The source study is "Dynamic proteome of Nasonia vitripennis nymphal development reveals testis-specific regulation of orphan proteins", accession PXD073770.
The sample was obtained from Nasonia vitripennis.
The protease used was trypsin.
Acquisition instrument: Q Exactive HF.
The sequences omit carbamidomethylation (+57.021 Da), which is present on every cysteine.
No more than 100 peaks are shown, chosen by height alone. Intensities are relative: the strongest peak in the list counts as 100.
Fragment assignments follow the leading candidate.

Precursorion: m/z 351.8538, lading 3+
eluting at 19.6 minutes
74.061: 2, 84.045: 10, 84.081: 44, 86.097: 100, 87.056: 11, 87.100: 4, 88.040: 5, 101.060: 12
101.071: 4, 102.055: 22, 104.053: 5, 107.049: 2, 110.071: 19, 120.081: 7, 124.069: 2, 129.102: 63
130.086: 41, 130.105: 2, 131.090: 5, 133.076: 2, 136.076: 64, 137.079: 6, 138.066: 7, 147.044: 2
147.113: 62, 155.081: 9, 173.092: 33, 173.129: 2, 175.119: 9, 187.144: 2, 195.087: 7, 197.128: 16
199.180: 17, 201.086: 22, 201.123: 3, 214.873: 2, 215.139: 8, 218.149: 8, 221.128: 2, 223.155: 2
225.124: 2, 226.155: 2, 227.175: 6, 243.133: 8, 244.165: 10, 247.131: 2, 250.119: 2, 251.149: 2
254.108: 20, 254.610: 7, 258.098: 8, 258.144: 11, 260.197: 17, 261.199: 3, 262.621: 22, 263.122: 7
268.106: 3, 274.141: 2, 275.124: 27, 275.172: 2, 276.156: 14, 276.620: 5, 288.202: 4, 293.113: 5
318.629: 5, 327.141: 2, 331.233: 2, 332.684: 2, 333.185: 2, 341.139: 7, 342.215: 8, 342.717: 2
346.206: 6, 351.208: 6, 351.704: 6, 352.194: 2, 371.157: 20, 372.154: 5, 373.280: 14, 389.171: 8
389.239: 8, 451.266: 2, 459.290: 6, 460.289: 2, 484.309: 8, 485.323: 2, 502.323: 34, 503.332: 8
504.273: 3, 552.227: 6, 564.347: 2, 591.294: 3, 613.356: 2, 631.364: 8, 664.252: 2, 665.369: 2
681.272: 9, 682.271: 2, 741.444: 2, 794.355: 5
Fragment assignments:
mz,ion
147.113,y1 +K
74.061,y1++
260.197,y2 +I
373.280,y3 +L
187.144,y3++
502.323,y4 +E
275.124,b2 +HH
138.066,b2++
389.171,b3 +N
195.087,b3++
552.227,b4 +Y
276.620,b4++
681.272,b5 +E
341.139,b5++
794.355,b6 +L
129.102,y1-H2O
130.086,y1-NH3
484.309,y4-H2O
371.157,b3-H2O
268.106,b4-NH3++
664.252,b5-NH3
247.131,a2
199.180,internal-LI-CO
215.139,internal-EL-CO
225.124,internal-EL-H2O
227.175,internal-LI
243.133,internal-EL
293.113,internal-YE
84.045,Imm-E-H2O
84.081,Imm-K-NH3
86.097,Imm-L/I
87.056,Imm-N
102.055,Imm-E
110.071,Imm-H
136.076,Imm-Y
87.100,Imm-L/I M+1
130.105,y1-H2O M+1
131.090,y1-NH3 M+1
137.079,Imm-Y M+1
261.199,y2 M+1
682.271,b5 M+1
Best hit: HHNYELIK (confidence 0.99)
Bonds covered: 6 of 7
Order not shown by the fragments: none